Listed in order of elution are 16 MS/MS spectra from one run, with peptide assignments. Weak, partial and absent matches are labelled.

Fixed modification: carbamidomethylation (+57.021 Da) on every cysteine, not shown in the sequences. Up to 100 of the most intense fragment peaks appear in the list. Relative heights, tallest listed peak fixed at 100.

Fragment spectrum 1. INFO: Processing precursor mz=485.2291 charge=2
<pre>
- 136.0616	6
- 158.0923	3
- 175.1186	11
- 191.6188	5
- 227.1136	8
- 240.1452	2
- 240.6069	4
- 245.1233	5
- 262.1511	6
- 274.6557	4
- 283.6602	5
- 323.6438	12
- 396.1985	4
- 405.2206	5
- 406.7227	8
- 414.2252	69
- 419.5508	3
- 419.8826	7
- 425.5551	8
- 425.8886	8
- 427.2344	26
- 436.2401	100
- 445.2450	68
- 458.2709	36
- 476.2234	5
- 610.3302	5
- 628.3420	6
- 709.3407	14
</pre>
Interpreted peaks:
m/z 158.0923: y1-NH3
m/z 175.1186: y1
m/z 227.1136: b2-NH3
m/z 245.1233: y2-NH3
m/z 262.1511: y2
m/z 436.2401: prec-H3PO4^2
m/z 458.2709: y4
m/z 476.2234: prec-H2O^2
m/z 610.3302: b6-H3PO4
m/z 628.3420: y6-H3PO4
Proposed sequence: SRTS(ph)PVSR
ID confidence: probable, 95%
Formula: C35H65N14O16P

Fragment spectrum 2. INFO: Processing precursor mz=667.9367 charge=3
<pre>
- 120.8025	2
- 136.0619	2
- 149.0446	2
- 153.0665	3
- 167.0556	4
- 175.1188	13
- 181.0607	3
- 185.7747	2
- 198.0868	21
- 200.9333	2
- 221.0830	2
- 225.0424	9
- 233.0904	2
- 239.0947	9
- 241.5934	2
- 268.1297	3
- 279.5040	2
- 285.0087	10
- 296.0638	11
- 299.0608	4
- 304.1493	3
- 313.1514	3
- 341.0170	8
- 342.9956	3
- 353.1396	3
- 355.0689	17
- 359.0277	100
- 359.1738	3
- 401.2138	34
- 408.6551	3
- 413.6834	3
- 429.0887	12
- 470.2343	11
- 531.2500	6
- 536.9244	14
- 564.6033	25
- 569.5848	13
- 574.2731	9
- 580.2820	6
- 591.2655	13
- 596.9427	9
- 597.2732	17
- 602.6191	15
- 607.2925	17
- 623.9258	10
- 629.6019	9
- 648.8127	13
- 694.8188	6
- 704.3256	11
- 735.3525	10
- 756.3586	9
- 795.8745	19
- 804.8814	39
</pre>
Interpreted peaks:
m/z 175.1188: y1
m/z 198.0868: b2-H3PO4
m/z 296.0638: b2
m/z 304.1493: y5-H3PO4^2
m/z 313.1514: int PSQ
m/z 353.1396: y5^2
m/z 401.2138: y3
m/z 408.6551: y6-NH3^2
m/z 470.2343: y4-H3PO4
m/z 569.5848: y14^3
m/z 580.2820: y10-H3PO4^2
m/z 607.2925: y5-H3PO4
m/z 648.8127: y11-H3PO4^2
m/z 735.3525: y6-H3PO4
m/z 756.3586: y13-H3PO4^2
m/z 804.8814: y14-H3PO4^2
Proposed sequence: NT(ph)PSQHSHSIQHS(ph)PER
ID confidence: confident, 99%
Formula: C75H118N28O33P2

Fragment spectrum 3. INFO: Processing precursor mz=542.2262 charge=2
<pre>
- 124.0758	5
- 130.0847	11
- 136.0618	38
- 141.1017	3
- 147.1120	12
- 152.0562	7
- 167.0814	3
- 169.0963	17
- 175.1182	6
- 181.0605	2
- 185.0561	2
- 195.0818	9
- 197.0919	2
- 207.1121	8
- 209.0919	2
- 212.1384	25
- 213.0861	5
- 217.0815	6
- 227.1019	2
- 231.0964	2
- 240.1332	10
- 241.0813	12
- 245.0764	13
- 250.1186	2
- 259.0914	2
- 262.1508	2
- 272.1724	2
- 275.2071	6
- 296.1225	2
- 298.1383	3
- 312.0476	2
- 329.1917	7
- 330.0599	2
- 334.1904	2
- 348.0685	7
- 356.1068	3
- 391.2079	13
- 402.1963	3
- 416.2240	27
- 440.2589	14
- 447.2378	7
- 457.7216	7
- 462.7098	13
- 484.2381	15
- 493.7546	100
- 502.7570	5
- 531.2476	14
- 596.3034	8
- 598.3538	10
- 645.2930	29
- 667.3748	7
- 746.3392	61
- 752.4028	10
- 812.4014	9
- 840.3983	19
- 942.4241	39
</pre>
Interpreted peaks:
m/z 175.1182: y1
m/z 240.1332: b3-H3PO4
m/z 272.1724: y2
m/z 329.1917: y3
m/z 416.2240: y4
m/z 457.7216: y9-H3PO4^2
m/z 531.2476: y5
m/z 645.2930: y6
m/z 746.3392: y7
Proposed sequence: AS(ph)VTNDSGPR
ID confidence: confident, 99%
Formula: C39H67N14O20P | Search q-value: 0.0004

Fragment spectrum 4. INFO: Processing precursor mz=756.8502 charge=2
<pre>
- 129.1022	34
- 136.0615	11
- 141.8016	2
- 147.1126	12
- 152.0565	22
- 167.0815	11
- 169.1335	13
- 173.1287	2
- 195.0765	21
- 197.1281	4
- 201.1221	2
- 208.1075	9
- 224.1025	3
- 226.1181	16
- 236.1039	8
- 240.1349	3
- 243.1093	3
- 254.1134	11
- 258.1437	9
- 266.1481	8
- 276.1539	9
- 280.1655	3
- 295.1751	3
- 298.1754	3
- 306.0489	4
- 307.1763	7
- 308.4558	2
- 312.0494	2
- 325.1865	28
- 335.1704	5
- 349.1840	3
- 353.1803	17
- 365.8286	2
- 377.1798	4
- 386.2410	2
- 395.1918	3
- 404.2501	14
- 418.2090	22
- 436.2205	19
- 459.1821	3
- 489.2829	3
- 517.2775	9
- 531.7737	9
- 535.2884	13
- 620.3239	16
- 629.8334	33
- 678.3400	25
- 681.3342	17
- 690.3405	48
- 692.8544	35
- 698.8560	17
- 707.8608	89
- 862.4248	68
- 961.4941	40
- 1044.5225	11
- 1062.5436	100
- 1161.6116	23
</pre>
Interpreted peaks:
m/z 129.1022: y1-H2O
m/z 147.1126: y1
m/z 169.1335: int PV-CO
m/z 173.1287: int VT-CO
m/z 197.1281: int PV
m/z 201.1221: int VT
m/z 243.1093: int NQ
m/z 254.1134: b3-H3PO4
m/z 258.1437: y2-H2O
m/z 276.1539: y2
m/z 280.1655: int PVT-H2O
m/z 298.1754: int PVT
m/z 353.1803: b4-H3PO4
m/z 386.2410: y3-H2O
m/z 404.2501: y3
m/z 459.1821: int NQTD
m/z 531.7737: y9^2
m/z 620.3239: y5
m/z 629.8334: y11^2
m/z 707.8608: prec-H3PO4^2
m/z 862.4248: y7
m/z 961.4941: y8
m/z 1044.5225: y9-H2O
m/z 1062.5436: y9
m/z 1161.6116: y10
Proposed sequence: SS(ph)PVTVNQTDKEK
ID confidence: likely, 80%
Competing matches: S(ph)SPVTVNQTDKEK (unlikely, 15%)

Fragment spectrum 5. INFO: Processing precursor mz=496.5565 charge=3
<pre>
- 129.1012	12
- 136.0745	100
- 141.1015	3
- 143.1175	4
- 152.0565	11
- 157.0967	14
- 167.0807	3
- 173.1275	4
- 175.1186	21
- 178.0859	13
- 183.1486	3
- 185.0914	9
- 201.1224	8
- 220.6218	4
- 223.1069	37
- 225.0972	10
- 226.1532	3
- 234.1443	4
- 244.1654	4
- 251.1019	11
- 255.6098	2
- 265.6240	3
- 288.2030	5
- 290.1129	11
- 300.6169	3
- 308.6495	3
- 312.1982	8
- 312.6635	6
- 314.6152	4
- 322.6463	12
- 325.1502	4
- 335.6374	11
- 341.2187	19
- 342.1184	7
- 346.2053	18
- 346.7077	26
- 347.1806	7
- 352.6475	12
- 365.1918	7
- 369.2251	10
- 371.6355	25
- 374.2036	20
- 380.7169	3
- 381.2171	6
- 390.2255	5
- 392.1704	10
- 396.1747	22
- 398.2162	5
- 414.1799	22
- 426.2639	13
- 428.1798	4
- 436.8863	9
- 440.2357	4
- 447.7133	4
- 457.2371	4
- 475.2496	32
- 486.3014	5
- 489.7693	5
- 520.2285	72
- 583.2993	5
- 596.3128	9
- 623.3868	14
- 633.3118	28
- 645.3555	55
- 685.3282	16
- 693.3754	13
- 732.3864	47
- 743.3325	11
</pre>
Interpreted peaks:
m/z 175.1186: y1
m/z 225.0972: b2
m/z 265.6240: b5-H3PO4^2
m/z 308.6495: y6-NH3^2
m/z 314.6152: b5^2
m/z 322.6463: b7-H3PO4^2
m/z 341.2187: int GGLL
m/z 365.1918: y7-NH3^2
m/z 371.6355: b7^2
m/z 392.1704: y3
m/z 428.1798: b8^2
m/z 520.2285: y5
m/z 583.2993: y12-H3PO4^2
m/z 633.3118: y6
Proposed sequence: SHS(ph)VHGGLLGAGCR
ID confidence: probable, 95%
Formula: C57H95N22O21PS | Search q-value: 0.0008

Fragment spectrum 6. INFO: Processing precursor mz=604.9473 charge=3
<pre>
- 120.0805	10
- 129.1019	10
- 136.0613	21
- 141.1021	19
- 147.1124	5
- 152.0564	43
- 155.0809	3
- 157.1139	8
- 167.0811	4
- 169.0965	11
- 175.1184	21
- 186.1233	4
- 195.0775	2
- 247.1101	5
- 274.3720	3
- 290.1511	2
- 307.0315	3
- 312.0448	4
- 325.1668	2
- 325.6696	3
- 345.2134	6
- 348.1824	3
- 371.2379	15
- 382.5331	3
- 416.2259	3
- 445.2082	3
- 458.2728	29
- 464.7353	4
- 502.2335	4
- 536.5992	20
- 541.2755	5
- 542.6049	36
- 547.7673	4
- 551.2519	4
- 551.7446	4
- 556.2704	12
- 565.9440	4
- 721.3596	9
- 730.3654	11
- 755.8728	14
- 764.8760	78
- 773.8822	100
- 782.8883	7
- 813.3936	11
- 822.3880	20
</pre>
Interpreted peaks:
m/z 120.0805: immonium F
m/z 141.1021: a2
m/z 169.0965: b2
m/z 175.1184: y1
m/z 186.1233: y3^2
m/z 348.1824: b7^2
m/z 371.2379: y3
m/z 458.2728: y4
m/z 541.2755: b5
m/z 730.3654: y14-H3PO4^2
m/z 773.8822: y15-H3PO4^2
Proposed sequence: APSERPGTSS(ph)GTFSPVR
ID confidence: unlikely, 30%
Competing matches: APSERPGTS(ph)SGTFSPVR (unlikely, 25%); APSERPGTSSGT(ph)FSPVR (unlikely, 20%); APSERPGT(ph)SSGTFSPVR (unlikely, 10%)

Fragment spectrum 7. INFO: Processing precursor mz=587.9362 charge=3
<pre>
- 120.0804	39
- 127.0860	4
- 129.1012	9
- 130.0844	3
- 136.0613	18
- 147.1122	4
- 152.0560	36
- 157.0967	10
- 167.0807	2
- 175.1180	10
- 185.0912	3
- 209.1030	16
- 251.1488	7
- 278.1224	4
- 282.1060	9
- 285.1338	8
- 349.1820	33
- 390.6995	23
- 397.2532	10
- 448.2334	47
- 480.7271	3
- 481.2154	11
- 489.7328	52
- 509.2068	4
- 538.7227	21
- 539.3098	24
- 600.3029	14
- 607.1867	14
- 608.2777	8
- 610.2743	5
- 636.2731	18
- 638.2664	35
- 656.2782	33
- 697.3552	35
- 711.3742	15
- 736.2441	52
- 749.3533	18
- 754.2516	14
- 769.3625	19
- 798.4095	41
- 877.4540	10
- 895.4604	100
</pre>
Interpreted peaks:
m/z 120.0804: immonium F
m/z 129.1012: y1-H2O
m/z 130.0844: y1-NH3
m/z 147.1122: y1
m/z 157.0967: int PS-CO
m/z 167.0807: int PS-H2O
m/z 185.0912: int PS
m/z 209.1030: b2
m/z 251.1488: int HL
m/z 278.1224: b3-H3PO4
m/z 390.6995: y7-H2O^2
m/z 397.2532: y3
m/z 448.2334: y8^2
m/z 509.2068: b6-H3PO4
m/z 607.1867: b6
m/z 636.2731: int PSANEH
m/z 656.2782: b7-H3PO4
m/z 711.3742: y6
m/z 736.2441: b7-H2O
m/z 754.2516: b7
m/z 769.3625: b8-H3PO4
m/z 798.4095: y7
m/z 877.4540: y8-H2O
m/z 895.4604: y8
Proposed sequence: HAS(ph)SGSFLPSANEHLK
ID confidence: possible, 60%
Competing matches: HASS(ph)GSFLPSANEHLK (unlikely, 30%); HASSGS(ph)FLPSANEHLK (unlikely, 10%)

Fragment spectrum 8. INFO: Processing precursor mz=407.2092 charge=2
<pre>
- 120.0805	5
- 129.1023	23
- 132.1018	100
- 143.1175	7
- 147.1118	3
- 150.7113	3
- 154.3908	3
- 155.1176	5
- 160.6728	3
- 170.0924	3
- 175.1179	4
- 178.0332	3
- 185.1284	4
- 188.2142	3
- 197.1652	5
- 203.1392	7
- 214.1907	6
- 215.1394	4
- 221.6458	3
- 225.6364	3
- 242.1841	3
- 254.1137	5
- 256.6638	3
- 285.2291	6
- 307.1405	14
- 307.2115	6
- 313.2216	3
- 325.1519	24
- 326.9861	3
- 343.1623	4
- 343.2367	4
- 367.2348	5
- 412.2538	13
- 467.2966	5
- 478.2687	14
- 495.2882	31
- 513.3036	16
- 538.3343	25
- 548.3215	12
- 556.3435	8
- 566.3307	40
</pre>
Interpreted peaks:
m/z 132.1018: y1
m/z 185.1284: y2-H2O
m/z 203.1392: y2
m/z 214.1907: a2
m/z 242.1841: b2
m/z 343.2367: b3
m/z 412.2538: b4-H3PO4
m/z 513.3036: b5-H3PO4
Proposed sequence: KITS(ph)TAL
ID confidence: probable, 85%
Competing matches: KITST(ph)AL (unlikely, 10%); KIT(ph)STAL (unlikely, 5%)
Formula: C32H61N8O14P | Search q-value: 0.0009

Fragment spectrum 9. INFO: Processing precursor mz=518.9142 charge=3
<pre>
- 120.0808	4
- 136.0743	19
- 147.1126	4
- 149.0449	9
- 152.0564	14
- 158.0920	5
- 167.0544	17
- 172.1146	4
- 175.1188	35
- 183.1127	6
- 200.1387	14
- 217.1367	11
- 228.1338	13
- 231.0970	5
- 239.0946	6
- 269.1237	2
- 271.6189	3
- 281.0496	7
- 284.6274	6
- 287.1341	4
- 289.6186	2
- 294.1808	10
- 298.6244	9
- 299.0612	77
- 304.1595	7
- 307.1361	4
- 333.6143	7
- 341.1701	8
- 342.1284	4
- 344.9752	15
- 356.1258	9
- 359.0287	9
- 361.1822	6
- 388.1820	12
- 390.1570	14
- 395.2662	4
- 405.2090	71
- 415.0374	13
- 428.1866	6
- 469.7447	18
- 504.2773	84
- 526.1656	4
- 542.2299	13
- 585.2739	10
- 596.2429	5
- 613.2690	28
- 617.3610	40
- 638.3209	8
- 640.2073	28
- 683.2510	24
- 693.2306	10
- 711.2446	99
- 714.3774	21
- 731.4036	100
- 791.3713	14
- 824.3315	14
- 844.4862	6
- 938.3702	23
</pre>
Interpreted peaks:
m/z 158.0920: y1-NH3
m/z 175.1188: y1
m/z 200.1387: int LN-CO
m/z 228.1338: int LN
m/z 231.0970: int TE
m/z 271.6189: b5-H3PO4^2
m/z 287.1341: y2-NH3
m/z 304.1595: y2
m/z 307.1361: b6-H3PO4^2
m/z 356.1258: b6^2
m/z 388.1820: y3-NH3
m/z 405.2090: y3
m/z 428.1866: b4-H3PO4
m/z 504.2773: y4
m/z 526.1656: b4
m/z 542.2299: b5-H3PO4
m/z 613.2690: b6-H3PO4
m/z 617.3610: y5
m/z 640.2073: b5
m/z 683.2510: a6
m/z 693.2306: b6-H2O
m/z 711.2446: b6
m/z 714.3774: y6-NH3
m/z 731.4036: y6
m/z 824.3315: b7
m/z 844.4862: y7
m/z 938.3702: b8
Proposed sequence: SRS(ph)DNALNLVTER
ID confidence: likely, 65%
Competing matches: S(ph)RSDNALNLVTER (unlikely, 35%)

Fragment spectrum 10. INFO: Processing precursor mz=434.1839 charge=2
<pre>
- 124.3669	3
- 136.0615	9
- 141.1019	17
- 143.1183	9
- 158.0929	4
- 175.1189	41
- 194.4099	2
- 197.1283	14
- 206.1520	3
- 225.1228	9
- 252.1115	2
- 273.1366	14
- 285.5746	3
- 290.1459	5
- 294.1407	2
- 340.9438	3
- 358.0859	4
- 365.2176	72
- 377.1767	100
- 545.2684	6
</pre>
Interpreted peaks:
m/z 158.0929: y1-NH3
m/z 175.1189: y1
m/z 197.1283: a2
m/z 225.1228: b2
m/z 273.1366: y5-H3PO4^2
m/z 290.1459: y2
m/z 294.1407: b3-H3PO4
m/z 377.1767: y3
m/z 545.2684: y5-H3PO4
Proposed sequence: (pyro)-QLS(ph)VSDR
ID confidence: confident, 99%
Formula: C32H55N10O16P | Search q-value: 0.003

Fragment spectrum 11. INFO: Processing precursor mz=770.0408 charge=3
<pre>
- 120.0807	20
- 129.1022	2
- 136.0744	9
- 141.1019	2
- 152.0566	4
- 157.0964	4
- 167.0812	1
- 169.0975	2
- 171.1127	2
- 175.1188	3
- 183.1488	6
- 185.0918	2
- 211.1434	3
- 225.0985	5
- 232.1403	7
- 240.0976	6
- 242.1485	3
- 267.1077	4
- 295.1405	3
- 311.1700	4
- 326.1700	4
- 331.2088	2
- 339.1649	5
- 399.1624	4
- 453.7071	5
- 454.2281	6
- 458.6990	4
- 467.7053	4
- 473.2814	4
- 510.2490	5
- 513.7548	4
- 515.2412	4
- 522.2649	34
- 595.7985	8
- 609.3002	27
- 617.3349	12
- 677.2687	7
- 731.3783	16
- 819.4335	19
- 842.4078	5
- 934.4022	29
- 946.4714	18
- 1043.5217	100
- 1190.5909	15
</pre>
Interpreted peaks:
m/z 120.0807: immonium F
m/z 129.1022: int VG-CO
m/z 157.0964: int VG
m/z 167.0812: int PS-H2O
m/z 171.1127: int LG
m/z 175.1188: y1
m/z 185.0918: int PS
m/z 225.0985: b2
m/z 232.1403: y2
m/z 242.1485: int GLA
m/z 331.2088: y3
m/z 458.6990: b9-H2O^2
m/z 467.7053: b9^2
m/z 473.2814: y5
m/z 513.7548: y11-NH3^2
m/z 515.2412: b10-H2O^2
m/z 522.2649: y11^2
m/z 595.7985: y12^2
m/z 617.3349: y7
m/z 677.2687: b6
m/z 731.3783: y8
m/z 842.4078: y9-NH3
m/z 934.4022: b9
m/z 946.4714: y10
m/z 1043.5217: y11
m/z 1190.5909: y12
Proposed sequence: SHS(ph)TIASLGLAFPSQNGSAAVGR
ID confidence: possible, 55%
Competing matches: SHST(ph)IASLGLAFPSQNGSAAVGR (unlikely, 30%); SHSTIAS(ph)LGLAFPSQNGSAAVGR (unlikely, 10%)

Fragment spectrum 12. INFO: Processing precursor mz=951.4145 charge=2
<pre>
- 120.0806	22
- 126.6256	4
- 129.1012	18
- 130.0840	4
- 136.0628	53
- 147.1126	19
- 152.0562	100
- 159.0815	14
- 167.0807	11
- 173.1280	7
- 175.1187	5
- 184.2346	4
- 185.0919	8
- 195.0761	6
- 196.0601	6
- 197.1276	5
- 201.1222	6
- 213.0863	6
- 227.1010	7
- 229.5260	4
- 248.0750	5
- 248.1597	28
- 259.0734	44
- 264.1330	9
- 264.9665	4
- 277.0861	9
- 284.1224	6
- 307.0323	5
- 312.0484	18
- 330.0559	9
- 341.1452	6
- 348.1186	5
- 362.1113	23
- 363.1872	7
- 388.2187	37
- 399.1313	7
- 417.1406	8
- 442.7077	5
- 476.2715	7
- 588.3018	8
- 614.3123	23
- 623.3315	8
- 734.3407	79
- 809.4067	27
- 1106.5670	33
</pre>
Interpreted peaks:
m/z 120.0806: immonium F
m/z 129.1012: y1-H2O
m/z 130.0840: y1-NH3
m/z 147.1126: y1
m/z 167.0807: int SP-H2O
m/z 173.1280: int LS-CO
m/z 185.0919: int SP
m/z 201.1222: int LS
m/z 213.0863: b2-CH4SO
m/z 248.1597: y2
m/z 259.0734: b2-H2O
m/z 277.0861: b2
m/z 284.1224: b3-CH4SO
m/z 348.1186: b3
m/z 362.1113: int PPS(ph)
m/z 363.1872: y3
m/z 417.1406: b4-H2O
m/z 476.2715: y4
m/z 588.3018: y11-H3PO4^2
m/z 623.3315: y5
m/z 734.3407: y13^2
m/z 809.4067: y7
m/z 1106.5670: y10
Proposed sequence: EM(ox)ASPPS(ph)PLSGEFLDTK
ID confidence: probable, 95%
Formula: C79H125N18O32PS

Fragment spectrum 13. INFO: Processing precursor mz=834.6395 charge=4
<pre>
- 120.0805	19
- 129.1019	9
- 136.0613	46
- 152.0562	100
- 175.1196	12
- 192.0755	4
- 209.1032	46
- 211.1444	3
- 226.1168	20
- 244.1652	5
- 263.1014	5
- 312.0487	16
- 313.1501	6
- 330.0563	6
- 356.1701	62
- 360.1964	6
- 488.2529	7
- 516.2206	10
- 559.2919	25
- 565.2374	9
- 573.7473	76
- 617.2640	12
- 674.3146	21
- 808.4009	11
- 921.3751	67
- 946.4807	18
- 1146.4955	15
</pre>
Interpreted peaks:
m/z 120.0805: immonium F
m/z 175.1196: y1
m/z 209.1032: b2
m/z 211.1444: int PL
m/z 226.1168: int PQ
m/z 313.1501: int SPQ
m/z 356.1701: b3
m/z 360.1964: y3
m/z 488.2529: y4
m/z 516.2206: y9-H2O^2
m/z 559.2919: y5
m/z 565.2374: y10-NH3^2
m/z 573.7473: y10^2
m/z 617.2640: y11^2
m/z 674.3146: y6
m/z 808.4009: b8
m/z 921.3751: y8
m/z 946.4807: b17-H3PO4^2
m/z 1146.4955: y10
Proposed sequence: AHFPLGANPFLERPQS(ph)FISPQSCDAQGQR
ID confidence: probable, 85%
Formula: C143H216N43O46PS | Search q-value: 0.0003

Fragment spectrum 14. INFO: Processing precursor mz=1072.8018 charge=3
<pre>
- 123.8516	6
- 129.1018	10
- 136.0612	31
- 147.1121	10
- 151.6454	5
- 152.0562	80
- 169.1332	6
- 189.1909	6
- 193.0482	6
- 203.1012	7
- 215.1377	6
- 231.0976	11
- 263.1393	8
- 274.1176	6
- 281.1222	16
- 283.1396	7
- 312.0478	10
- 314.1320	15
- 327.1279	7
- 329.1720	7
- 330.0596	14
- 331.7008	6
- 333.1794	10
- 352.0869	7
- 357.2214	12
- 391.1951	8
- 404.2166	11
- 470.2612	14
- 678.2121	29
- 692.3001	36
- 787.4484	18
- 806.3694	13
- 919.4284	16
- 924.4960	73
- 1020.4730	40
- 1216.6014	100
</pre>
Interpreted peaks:
m/z 129.1018: y1-H2O
m/z 147.1121: y1
m/z 203.1012: a2
m/z 231.0976: b2
m/z 263.1393: int YV
m/z 314.1320: b3-H2O
m/z 327.1279: int PND
m/z 333.1794: y3
m/z 404.2166: y4
m/z 678.2121: int PSS(ph)PND
m/z 692.3001: y6
m/z 806.3694: y15-H3PO4^2
m/z 919.4284: y8
m/z 1020.4730: y9
m/z 1216.6014: y11
Proposed sequence: TETYVEANMGLNPSS(ph)PNDPVTNICQAADK
ID confidence: likely, 70%
Competing matches: TET(ph)YVEANMGLNPSSPNDPVTNICQAADK (unlikely, 5%); TETYVEANMGLNPS(ph)SPNDPVTNICQAADK (unlikely, 5%)

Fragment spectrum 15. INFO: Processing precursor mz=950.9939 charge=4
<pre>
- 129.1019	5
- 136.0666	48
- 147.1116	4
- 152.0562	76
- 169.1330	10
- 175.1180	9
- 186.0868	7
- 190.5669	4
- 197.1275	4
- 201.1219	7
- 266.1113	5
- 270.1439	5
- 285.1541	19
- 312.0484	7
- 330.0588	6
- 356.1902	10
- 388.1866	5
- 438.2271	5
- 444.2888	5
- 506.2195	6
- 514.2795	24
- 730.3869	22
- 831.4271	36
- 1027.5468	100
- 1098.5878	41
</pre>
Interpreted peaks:
m/z 169.1330: int PV-CO
m/z 175.1180: y1
m/z 186.0868: b2
m/z 197.1275: int PV
m/z 201.1219: int SI
m/z 285.1541: b3
m/z 356.1902: b4
m/z 438.2271: b5-NH3
m/z 444.2888: y4
m/z 514.2795: y10^2
m/z 730.3869: y7
m/z 831.4271: y8
m/z 1027.5468: y10
m/z 1098.5878: y11
Proposed sequence: ANVAVVS(ph)GAPLQGQLVARPSSINYMVAPVTGNDVGIR
ID confidence: unlikely, 25%
Competing matches: ANVAVVSGAPLQGQLVARPSS(ph)INYMVAPVTGNDVGIR (unlikely, 20%); ANVAVVSGAPLQGQLVARPS(ph)SINYMVAPVTGNDVGIR (unlikely, 20%); ANVAVVSGAPLQGQLVARPSSINY(ph)MVAPVTGNDVGIR (unlikely, 15%)

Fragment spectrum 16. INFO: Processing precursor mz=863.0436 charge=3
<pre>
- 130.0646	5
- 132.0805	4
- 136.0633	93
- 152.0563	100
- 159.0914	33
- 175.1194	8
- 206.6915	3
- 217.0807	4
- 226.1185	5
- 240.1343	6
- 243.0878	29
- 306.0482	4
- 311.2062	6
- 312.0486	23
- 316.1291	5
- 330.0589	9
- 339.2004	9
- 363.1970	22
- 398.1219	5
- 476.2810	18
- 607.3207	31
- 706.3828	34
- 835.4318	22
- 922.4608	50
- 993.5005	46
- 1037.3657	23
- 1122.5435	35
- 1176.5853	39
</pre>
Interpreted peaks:
m/z 159.0914: immonium W
m/z 175.1194: y1
m/z 217.0807: int SE
m/z 316.1291: int WE
m/z 363.1970: y3
m/z 476.2810: y4
m/z 607.3207: y5
m/z 706.3828: y6
m/z 835.4318: y7
m/z 922.4608: y8
m/z 993.5005: y9
m/z 1037.3657: b8
m/z 1122.5435: y10
Proposed sequence: GQRDSS(ph)YYWEIEASEVMLSTR
ID confidence: unlikely, 35%
Competing matches: GQRDS(ph)SYYWEIEASEVMLSTR (unlikely, 35%); GQRDSSYY(ph)WEIEASEVMLSTR (unlikely, 15%); GQRDSSY(ph)YWEIEASEVMLSTR (unlikely, 10%)

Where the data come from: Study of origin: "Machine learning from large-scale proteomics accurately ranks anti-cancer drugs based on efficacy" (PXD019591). The biological material was derived from Homo sapiens. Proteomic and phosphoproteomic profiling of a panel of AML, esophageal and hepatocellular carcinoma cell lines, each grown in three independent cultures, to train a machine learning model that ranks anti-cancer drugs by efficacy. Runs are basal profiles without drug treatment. Sample conditions: material: cancer cell line. Proteins were digested with trypsin. Mass spectrometer used: Q Exactive Plus.